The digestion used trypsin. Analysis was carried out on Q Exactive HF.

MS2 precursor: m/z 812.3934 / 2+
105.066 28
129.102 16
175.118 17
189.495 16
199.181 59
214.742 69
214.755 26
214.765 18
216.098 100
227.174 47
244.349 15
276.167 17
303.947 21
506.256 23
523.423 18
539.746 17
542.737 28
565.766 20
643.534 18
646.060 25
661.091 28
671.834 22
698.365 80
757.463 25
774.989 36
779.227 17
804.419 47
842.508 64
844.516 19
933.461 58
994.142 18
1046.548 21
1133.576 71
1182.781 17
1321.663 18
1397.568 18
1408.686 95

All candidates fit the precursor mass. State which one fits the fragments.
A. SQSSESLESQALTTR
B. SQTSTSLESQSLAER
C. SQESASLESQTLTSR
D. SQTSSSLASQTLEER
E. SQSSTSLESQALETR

E: SQSSTSLESQALETR. Matched b and y ion counts: 5 for A, 3 for B, 3 for C, 6 for D and 9 for E.

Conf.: 0.99
Ions assigned: y1 175.12, b2 216.10, y2 276.17, y7 804.42, y8 933.46, y9 1046.55, y10 1133.58, y12 1321.66, y13 1408.69